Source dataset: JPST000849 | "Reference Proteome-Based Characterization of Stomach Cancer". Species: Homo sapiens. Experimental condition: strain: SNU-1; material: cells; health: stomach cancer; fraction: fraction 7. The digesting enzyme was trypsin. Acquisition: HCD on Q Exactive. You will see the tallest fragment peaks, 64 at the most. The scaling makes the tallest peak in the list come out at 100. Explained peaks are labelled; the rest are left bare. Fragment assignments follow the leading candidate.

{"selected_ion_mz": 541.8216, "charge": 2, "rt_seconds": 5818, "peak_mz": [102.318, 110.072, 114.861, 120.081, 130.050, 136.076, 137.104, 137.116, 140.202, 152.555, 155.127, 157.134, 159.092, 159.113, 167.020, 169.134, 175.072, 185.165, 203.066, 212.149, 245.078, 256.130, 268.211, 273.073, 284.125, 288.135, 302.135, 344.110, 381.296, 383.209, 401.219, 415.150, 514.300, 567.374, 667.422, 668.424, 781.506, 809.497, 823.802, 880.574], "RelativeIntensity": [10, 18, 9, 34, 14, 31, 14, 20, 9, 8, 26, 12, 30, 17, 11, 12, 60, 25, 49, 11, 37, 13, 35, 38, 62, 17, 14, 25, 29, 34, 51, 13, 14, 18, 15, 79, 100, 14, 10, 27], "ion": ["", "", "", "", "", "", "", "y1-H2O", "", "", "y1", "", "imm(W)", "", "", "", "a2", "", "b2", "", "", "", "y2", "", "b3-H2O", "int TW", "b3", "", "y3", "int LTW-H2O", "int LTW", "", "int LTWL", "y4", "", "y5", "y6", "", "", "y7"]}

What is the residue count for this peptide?
The peptide has 9 residues.

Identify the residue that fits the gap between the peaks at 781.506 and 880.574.
gap=99.068; residue=valine (V); residue mass=99.068

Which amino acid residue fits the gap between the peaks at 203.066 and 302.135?
Between the peaks lies a gap of 99.069, matching valine (V), for which the residue mass is 99.068.

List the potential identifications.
{"DSVLTWLLK[Label:13C(6)15N(2)]": "99%"}

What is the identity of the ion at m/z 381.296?
m/z 381.296 represents y3, namely the last 3 residues (LLK), charge 1+.

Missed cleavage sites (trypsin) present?
Zero.

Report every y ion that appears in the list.
y1, y2, y3, y4, y5, y6 and y7.

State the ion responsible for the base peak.
You are looking at y6 at m/z 781.506, which corresponds to the last 6 residues (LTWLLK), charge 1+.